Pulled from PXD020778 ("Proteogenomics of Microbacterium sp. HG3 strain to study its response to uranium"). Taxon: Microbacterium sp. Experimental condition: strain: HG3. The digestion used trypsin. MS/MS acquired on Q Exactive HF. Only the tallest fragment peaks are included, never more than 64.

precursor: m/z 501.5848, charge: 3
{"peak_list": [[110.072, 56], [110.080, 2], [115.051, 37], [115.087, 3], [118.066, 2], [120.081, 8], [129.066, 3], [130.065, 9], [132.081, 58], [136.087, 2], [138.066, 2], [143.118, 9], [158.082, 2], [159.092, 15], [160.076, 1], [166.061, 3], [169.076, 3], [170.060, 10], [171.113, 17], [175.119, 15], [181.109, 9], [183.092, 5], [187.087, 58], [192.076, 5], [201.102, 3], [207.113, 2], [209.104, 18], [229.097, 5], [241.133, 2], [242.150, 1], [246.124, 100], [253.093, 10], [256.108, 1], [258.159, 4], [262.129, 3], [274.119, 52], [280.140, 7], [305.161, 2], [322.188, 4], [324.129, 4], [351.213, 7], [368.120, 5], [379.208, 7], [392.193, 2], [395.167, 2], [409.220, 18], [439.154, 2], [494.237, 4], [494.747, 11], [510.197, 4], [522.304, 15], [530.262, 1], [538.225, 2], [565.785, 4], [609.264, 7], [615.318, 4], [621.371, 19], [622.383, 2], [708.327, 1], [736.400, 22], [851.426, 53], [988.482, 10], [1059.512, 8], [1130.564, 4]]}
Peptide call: SWVAAHDDVLSFR
Assignment confidence: 98%
Alternative assignments: nothing close
Elemental formula: C68H99N19O20; Calculated mass: 1501.7314 Da; Precursor mass error: +0.8 ppm; Explained intensity: 66%; Bonds covered: 11 of 12; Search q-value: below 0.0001; Measured neutral mass: 1501.733 Da
Ions assigned:
175.119	y1
322.188	y2
409.220	y3
522.304	y4
621.371	y5
736.400	y6
851.426	y7
988.482	y8
494.747	y8++
530.262	y9++
1130.564	y10
565.785	y10++
615.318	y11++
274.119	b2
305.161	y2-NH3
392.193	y3-NH3
256.108	b2-H2O
246.124	a2
143.118	VA-CO internal
171.113	VA internal
181.109	AH-CO internal
209.104	AH internal
242.150	VAA internal
253.093	HD internal
280.140	AAH internal
324.129	AHD internal
368.120	HDD internal
379.208	VAAH internal
395.167	AAHD internal
439.154	AHDD internal
110.072	immonium H
120.081	immonium F
159.092	immonium W